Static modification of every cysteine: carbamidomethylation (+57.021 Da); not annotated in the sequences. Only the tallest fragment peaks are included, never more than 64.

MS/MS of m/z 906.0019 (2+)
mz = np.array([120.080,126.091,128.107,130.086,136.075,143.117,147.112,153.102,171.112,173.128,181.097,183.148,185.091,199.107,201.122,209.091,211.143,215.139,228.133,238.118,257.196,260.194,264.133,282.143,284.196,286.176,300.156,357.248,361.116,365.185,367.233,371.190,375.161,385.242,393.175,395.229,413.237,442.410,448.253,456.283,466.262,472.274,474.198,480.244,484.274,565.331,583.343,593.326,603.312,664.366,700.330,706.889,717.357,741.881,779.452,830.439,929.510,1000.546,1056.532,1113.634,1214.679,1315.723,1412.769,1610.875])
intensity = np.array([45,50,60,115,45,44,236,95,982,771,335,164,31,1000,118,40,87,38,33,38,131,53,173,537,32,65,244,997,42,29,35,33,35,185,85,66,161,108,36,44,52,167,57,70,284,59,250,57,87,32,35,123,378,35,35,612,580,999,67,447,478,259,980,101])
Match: SIPTPTTIAVINMDPLK [tentative, 50%]; SIPTPTTLAVINMDPLK [tentative, 50%]
Precursor neutral mass: 1809.989 Da
Annotated peaks, assuming the first:
199.107: internal-PT
1000.546: y9
357.248: y3
171.112: internal-AV
1412.769: y13
173.128: a2
830.439: y7
929.510: y8
282.143: internal-TPT-H2O
1214.679: y11
1113.634: y10
717.357: y6
181.097: internal-PT-H2O
484.274: internal-PTTIA
1315.723: y12
583.343: internal-PTTIAV
300.156: internal-TPT
147.112: y1
385.242: internal-TIAV
472.274: y4
183.148: internal-IP-CO
413.237: internal-PTTI
706.889: y13++
201.122: b2
130.086: y1-NH3
1610.875: y15
603.312: y5
211.143: internal-IP
286.176: internal-TIA
474.198: internal-INMD
260.194: y2
143.117: internal-AV-CO
361.116: internal-NMD
215.139: internal-TI
700.330: y6-NH3
228.133: internal-IN
284.196: internal-IAV

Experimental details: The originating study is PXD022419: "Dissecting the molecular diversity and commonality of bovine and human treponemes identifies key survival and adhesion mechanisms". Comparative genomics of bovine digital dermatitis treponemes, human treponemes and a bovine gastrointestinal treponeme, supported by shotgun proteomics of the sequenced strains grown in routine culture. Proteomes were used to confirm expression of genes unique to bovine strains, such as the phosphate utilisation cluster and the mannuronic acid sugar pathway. Conditions of this sample: material: cell pellet. Digestion of the proteins employed trypsin. Data were collected on Q Exactive.